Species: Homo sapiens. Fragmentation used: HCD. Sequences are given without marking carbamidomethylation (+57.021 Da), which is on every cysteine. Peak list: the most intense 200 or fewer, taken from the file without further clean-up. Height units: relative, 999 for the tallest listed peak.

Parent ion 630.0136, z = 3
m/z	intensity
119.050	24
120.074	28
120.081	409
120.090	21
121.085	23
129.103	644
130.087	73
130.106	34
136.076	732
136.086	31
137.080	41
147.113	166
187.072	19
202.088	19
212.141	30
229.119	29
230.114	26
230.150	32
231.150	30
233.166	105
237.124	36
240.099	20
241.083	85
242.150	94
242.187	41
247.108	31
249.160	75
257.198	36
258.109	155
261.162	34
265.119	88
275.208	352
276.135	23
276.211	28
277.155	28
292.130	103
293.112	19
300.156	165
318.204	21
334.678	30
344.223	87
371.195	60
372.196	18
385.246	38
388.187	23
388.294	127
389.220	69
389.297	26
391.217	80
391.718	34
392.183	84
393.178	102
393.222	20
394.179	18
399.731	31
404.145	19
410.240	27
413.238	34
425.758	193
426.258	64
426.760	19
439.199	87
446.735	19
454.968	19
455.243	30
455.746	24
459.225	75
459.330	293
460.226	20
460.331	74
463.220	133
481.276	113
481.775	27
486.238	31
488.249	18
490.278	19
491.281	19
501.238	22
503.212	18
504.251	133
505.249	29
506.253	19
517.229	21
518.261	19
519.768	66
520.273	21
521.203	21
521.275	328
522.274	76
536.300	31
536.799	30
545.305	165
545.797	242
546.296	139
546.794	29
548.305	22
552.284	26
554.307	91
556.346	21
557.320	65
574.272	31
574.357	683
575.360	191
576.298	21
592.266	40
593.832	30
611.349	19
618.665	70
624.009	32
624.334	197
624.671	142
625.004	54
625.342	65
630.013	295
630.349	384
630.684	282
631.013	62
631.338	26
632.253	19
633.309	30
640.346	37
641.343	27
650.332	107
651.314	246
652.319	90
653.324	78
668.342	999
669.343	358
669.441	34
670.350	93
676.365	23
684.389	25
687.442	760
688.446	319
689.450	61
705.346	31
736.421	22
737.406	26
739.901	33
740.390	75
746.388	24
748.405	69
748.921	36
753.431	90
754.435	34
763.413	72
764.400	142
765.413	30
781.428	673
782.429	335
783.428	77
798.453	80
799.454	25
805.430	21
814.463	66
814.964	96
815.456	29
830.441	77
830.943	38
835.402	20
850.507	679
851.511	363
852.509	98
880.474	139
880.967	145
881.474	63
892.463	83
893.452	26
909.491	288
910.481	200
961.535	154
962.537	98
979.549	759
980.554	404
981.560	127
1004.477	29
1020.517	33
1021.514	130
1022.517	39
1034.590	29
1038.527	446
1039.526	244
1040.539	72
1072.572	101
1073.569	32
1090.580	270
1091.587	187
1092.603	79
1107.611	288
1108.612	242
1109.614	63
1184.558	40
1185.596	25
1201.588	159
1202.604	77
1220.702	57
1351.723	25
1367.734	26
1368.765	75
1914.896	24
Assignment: KTYQFLQEYLDAIKK, 99%
Theoretical neutral mass: 1887.0142 Da; Mass error: +2.5 ppm; Explained intensity: 87%; Bonds covered: 14 of 14; Protein: Serpin B4 (SERPINB4, P48594); Taxon: Homo sapiens; Precursor neutral mass: 1887.019 Da; Stretches of unproven order: none
Assigned peaks: 120.081: imm. F | 121.085: imm. F M+1 | 129.103: y1-H2O | 130.087: y1-NH3 | 130.106: y1-H2O M+1 | 136.076: imm. Y | 137.080: imm. Y M+1 | 147.113: y1 | 187.072: internal DA | 212.141: b2-H2O | 229.119: internal LD | 230.114: internal QE-CO | 230.150: b2 | 233.166: internal FL-CO | 237.124: internal TY-CO | 240.099: internal QE-H2O | 242.150: internal LQ | 242.187: internal IK | 247.108: internal TY-H2O | 249.160: internal YL-CO | 257.198: y2-H2O | 258.109: internal QE | 261.162: internal FL | 265.119: internal TY | 275.208: y2 | 276.135: internal QF | 276.211: y2 M+1 | 277.155: internal YL | 292.130: internal YQ | 293.112: internal EY | 300.156: internal LDA | 334.678: b5^2 | 344.223: y6^2 | 371.195: internal LQE | 372.196: internal LQE M+1 | 388.294: y3 | 389.220: internal QFL | 389.297: y3 M+1 | 391.217: b6^2 | 391.718: b6^2 M+1 | 392.183: internal YLD | 393.178: internal TYQ | 394.179: internal TYQ M+1 | 413.238: internal LDAI | 425.758: y7^2 | 426.258: y7^2 M+1 | 426.760: y7^2 M+2 | 439.199: internal YQF | 446.735: b7-NH3^2 | 455.243: b7^2 | 455.746: b7^2 M+1 | 459.330: y4 | 460.331: y4 M+1 | 463.220: internal YLDA | 481.276: y8-H2O^2 | 481.775: y8-H2O^2 M+1 | 490.278: y8^2 | 504.251: b4-NH3 | 505.249: b4-NH3 M+1 | 506.253: b4-NH3 M+2 | 518.261: internal FLQE | 519.768: b8^2 | 520.273: b8^2 M+1 | 521.275: b4 | 522.274: b4 M+1 | 545.305: y9-H2O^2 | 545.797: y9-NH3^2 | 546.296: y9-NH3^2 M+1 | 546.794: y9-NH3^2 M+2 | 552.284: internal YQFL | 554.307: y9^2 | 556.346: y5-H2O | 574.357: y5 | 575.360: y5 M+1 | 624.009: p-H2O^3 | 624.334: p-NH3^3 | 624.671: p-NH3^3 M+1 | 625.004: p-NH3^3 M+2 | 625.342: p-NH3^3 M+3 | 630.013: p^3 | 630.349: p^3 M+1 | 630.684: p^3 M+2 | 631.013: p^3 M+3 | 640.346: a5 | 650.332: b5-H2O | 651.314: b5-NH3 | 652.319: b5-NH3 M+1 | 653.324: b5-NH3 M+2 | 668.342: b5 | 669.343: b5 M+1 | 669.441: y6-H2O | 670.350: b5 M+2 | 684.389: y11^2 | 687.442: y6 | 688.446: y6 M+1 | 689.450: y6 M+2 | 739.901: y12-NH3^2 | 748.405: y12^2 | 753.431: a6 | 754.435: a6 M+1 | 763.413: b6-H2O | 764.400: b6-NH3 | 781.428: b6 | 782.429: b6 M+1 | 783.428: b6 M+2 | 850.507: y7 | 851.511: y7 M+1 | 852.509: y7 M+2 | 880.474: y14^2 | 892.463: b7-NH3 | 909.491: b7 | 961.535: y8-H2O | 962.537: y8-H2O M+1 | 979.549: y8 | 980.554: y8 M+1 | 981.560: y8 M+2 | 1020.517: b8-H2O | 1021.514: b8-NH3 | 1022.517: b8-NH3 M+1 | 1038.527: b8 | 1039.526: b8 M+1 | 1090.580: y9-NH3 | 1091.587: y9-NH3 M+1 | 1107.611: y9 | 1108.612: y9 M+1 | 1109.614: y9 M+2 | 1184.558: b9-NH3 | 1201.588: b9 | 1220.702: y10